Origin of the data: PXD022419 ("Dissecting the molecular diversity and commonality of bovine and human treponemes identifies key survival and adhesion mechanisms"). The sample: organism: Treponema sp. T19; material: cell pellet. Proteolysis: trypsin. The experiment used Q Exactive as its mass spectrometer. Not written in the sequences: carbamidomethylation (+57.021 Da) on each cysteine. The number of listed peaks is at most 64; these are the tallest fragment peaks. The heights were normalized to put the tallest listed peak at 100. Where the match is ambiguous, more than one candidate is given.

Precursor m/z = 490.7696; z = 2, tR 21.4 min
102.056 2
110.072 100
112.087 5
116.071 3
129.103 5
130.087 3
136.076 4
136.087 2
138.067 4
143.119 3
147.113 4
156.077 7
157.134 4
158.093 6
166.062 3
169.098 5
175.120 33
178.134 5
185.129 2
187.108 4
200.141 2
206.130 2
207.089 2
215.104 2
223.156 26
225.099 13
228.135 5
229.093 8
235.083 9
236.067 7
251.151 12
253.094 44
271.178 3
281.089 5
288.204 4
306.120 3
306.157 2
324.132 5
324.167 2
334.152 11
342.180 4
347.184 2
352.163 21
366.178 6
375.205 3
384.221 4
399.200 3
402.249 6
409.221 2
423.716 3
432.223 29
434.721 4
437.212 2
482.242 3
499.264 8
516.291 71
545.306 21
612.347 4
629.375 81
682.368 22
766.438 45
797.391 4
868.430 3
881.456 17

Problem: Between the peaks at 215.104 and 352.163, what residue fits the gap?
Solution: The gap comes to 137.059. The residue that fits is histidine (H), residue mass 137.059.

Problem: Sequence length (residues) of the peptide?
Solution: A total of 8 residues.

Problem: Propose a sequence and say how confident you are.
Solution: VDHINNLR
Confidence: 0.99
Also possible: -

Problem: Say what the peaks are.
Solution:
| m/z | ion |
|---|---|
| 110.07 | immonium H |
| 112.09 | immonium R-NH3 |
| 158.09 | y1-NH3 |
| 175.12 | y1 |
| 187.11 | a2 |
| 200.14 | internal IN-CO |
| 215.10 | b2 |
| 223.16 | internal HI-CO |
| 225.10 | internal DH-CO |
| 228.14 | internal IN |
| 229.09 | internal NN |
| 251.15 | internal HI |
| 253.09 | internal DH |
| 271.18 | y2-NH3 |
| 288.20 | y2 |
| 324.17 | a3 |
| 334.15 | b3-H2O |
| 342.18 | internal INN |
| 352.16 | b3 |
| 366.18 | internal DHI |
| 375.21 | y6-NH3++ |
| 402.25 | y3 |
| 499.26 | y4-NH3 |
| 516.29 | y4 |
| 612.35 | y5-NH3 |
| 629.38 | y5 |
| 766.44 | y6 |
| 881.46 | y7 |

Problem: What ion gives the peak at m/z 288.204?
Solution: mz=288.204; ion=y2; description=the last 2 residues (LR), charge 1+

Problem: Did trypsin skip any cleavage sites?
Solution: None present.